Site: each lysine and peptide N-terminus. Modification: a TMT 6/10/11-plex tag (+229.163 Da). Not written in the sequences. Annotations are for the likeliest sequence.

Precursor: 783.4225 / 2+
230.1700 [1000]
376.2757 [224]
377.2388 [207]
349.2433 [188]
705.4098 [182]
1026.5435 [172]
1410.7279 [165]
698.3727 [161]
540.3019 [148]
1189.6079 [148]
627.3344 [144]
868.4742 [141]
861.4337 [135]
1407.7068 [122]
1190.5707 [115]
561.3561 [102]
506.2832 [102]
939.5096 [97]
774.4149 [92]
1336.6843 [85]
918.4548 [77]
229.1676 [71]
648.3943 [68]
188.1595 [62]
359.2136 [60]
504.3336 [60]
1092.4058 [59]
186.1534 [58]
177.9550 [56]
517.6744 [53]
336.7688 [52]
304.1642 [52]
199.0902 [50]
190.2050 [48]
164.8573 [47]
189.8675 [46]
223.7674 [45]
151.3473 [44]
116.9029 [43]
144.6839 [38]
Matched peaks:
376.2757,y1 +K
504.3336,y2 +Q
561.3561,y3 +G
648.3943,y4 +S
705.4098,y5 +G
868.4742,y6 +Y
939.5096,y7 +A
1026.5435,y8 +S
1189.6079,y9 +Y
377.2388,b1 +F
540.3019,b2 +Y
627.3344,b3 +S
698.3727,b4 +A
861.4337,b5 +Y
918.4548,b6 +G
1190.5707,b9 +SGQ
349.2433,a1
774.4149,p-H2O²⁺
230.1700,intact tag
Candidate sequences:
#1 FYSAYGSGQK: very high
Molecular formula: C67[13C]8H110N14[15N]2O20
Intensity explained: 72%
Cleavages seen: 9 of 9
Source protein: Small ribosomal subunit protein mS23 (MRPS23, A0A8I3S2A8)
Residues: 131-140
Measured neutral mass: 1564.830 Da
Order not fixed by the main ion series: none

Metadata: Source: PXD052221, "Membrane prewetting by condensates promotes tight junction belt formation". Sample: Canis lupus familiaris. Experimental condition: strain: MDCK-II. For digestion, trypsin was used. Acquired on Orbitrap Fusion Lumos.